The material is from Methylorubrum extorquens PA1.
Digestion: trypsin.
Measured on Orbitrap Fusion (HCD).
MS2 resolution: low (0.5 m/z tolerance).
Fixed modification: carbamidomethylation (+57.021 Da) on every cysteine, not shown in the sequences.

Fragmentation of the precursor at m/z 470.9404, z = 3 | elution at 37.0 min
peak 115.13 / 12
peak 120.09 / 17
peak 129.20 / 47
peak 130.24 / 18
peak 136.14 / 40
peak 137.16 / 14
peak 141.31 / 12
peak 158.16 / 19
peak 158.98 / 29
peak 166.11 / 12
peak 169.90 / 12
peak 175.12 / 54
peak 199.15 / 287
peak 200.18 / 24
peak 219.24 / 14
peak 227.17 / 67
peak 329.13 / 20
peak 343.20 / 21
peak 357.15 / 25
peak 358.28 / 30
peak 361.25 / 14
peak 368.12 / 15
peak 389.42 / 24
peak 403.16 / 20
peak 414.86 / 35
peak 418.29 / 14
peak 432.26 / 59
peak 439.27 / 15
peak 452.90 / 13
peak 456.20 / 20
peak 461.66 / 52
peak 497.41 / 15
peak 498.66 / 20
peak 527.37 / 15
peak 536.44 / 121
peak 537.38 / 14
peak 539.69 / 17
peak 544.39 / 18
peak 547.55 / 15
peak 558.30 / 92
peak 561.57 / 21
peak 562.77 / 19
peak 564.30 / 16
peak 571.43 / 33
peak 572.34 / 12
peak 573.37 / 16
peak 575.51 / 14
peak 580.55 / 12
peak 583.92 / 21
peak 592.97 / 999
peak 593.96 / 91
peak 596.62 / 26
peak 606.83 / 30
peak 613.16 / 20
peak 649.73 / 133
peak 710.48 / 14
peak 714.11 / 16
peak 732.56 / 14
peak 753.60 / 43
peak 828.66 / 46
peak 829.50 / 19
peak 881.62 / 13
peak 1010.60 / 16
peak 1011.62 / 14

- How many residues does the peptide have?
  Peptide length = 13 residues.

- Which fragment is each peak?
  175.12 (y(1)), 199.15 (a(2)), 227.17 (b(2)), 343.20 (y(3)-H2O), 414.86 (y(8)(2+)), 432.26 (y(4)), 536.44 (y(10)(2+)), 583.92 (y(11)-H2O(2+)), 592.97 (y(11)(2+)), 649.73 (y(12)(2+))

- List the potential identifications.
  {"LILSRPAVEAGER": "firm"}

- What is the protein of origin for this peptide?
  PhoH-like protein (BK022_10505, A0A1S1P159), residues 194 to 206 (shared; other genes: 2).